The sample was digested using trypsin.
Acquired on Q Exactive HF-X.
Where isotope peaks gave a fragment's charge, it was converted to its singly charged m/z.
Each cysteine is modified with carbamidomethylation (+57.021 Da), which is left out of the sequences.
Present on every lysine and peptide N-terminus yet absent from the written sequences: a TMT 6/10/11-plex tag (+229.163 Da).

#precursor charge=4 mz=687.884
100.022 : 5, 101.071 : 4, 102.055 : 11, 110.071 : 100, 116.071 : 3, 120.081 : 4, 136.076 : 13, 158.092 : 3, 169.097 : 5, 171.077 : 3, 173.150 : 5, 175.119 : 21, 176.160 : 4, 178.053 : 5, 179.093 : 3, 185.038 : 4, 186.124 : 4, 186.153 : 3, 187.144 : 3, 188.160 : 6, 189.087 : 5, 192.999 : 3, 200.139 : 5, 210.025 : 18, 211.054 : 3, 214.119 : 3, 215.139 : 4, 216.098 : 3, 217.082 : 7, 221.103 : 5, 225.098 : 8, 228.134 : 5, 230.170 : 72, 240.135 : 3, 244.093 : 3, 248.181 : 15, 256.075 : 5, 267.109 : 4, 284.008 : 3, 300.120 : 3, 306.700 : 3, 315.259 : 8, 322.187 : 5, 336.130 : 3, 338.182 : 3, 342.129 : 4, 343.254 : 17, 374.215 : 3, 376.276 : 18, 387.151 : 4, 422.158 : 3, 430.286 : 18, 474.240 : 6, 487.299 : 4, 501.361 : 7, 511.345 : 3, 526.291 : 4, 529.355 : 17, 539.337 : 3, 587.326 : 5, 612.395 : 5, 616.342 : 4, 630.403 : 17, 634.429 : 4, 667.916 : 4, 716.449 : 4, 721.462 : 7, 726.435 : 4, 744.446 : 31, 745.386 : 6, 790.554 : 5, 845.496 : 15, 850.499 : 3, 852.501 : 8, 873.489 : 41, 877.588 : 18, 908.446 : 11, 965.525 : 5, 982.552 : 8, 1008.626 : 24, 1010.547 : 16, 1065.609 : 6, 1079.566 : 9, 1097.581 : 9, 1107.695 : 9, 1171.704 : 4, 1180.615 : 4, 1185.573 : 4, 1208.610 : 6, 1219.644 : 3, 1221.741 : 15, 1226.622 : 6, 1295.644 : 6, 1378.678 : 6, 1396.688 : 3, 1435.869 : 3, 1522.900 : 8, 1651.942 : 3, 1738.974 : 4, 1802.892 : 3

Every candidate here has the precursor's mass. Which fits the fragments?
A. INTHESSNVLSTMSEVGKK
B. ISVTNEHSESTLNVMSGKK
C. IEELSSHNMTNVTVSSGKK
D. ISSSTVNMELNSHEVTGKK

B, peptide ISVTNEHSESTLNVMSGKK. Number of matched b and y ions: 3 for A, 20 for B, 4 for C and 5 for D.

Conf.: secure
Peak annotations: 376.276 is y1 | 790.554 is y3 | 877.588 is y4 | 1008.626 is y5 | 1107.695 is y6 | 1221.741 is y7 | 667.916 is y8^2+ | 1435.869 is y9 | 1522.900 is y10 | 1651.942 is y11 | 1738.974 is y12 | 343.254 is b1 | 430.286 is b2 | 529.355 is b3 | 630.403 is b4 | 744.446 is b5 | 873.489 is b6 | 1010.547 is b7 | 1097.581 is b8 | 1226.622 is b9 | 511.345 is b3-H2O | 612.395 is b4-H2O | 726.435 is b5-H2O | 1079.566 is b8-H2O | 1208.610 is b9-H2O | 1295.644 is b10-H2O | 1396.688 is b11-H2O | 315.259 is a1 | 501.361 is a3 | 716.449 is a5 | 845.496 is a6 | 982.552 is a7 | 171.077 is int(ST-H2O) | 186.124 is int(NV-CO) | 187.144 is int(TL-CO) | 189.087 is int(ST) | 200.139 is int(LN-CO) | 214.119 is int(NV) | 215.139 is int(TL) | 216.098 is int(TN) | 217.082 is int(SE) | 225.098 is int(HS) | 228.134 is int(LN) | 244.093 is int(NE) | 267.109 is int(EH) | 102.055 is imm E | 110.071 is imm H | 230.170 is intact tag